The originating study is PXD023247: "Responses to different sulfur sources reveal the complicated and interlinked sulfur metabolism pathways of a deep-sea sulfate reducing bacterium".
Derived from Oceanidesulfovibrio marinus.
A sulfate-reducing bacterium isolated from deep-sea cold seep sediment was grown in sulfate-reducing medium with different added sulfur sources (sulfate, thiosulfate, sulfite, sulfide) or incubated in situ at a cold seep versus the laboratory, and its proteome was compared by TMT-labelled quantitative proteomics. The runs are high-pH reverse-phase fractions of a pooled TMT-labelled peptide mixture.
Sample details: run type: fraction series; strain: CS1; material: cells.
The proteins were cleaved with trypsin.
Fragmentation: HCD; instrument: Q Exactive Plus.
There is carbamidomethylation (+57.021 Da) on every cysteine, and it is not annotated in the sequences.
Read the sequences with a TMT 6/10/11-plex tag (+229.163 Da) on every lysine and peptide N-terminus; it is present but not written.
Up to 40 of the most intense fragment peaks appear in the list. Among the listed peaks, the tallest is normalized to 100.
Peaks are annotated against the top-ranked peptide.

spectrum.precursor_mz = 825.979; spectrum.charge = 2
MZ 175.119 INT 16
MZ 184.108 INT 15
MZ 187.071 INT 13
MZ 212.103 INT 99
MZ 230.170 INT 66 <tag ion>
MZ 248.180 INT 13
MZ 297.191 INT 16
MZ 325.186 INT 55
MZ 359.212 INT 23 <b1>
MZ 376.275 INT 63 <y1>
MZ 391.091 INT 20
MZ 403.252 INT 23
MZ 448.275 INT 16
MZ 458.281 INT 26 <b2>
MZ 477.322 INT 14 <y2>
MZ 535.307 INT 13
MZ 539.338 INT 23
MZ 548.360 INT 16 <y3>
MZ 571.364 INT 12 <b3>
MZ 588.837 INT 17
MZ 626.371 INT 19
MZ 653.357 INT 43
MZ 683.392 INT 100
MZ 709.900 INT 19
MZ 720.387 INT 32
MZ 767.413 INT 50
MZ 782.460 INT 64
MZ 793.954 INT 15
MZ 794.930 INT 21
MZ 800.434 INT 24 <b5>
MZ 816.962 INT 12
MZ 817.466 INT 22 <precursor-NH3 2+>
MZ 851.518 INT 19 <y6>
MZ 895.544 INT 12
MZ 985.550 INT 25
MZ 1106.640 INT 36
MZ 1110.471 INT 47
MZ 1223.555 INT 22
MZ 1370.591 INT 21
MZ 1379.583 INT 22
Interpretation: EVLNDFGVATK, 99%
Mods: only the fixed ones; Theoretical neutral mass: 1649.9394 Da; Intensity explained: 24%; Protein match: Polyhydroxyalkanoate synthesis regulator phasin (DQK91_20565, A0A6P1ZA79); Protein's organism: Oceanidesulfovibrio marinus
Looks chimeric with: AFSGQCDDLM(+15.99)PNIVGSYK [z=3] - b2 = 448.275, b3 = 535.307, y2 = 539.338, y3 = 626.371, y4 = 683.392, b5 = 720.387, y5 = 782.460, y6 = 895.544, y8 = 1106.640, b8 = 1110.471, b9 = 1223.555, b10 = 1370.591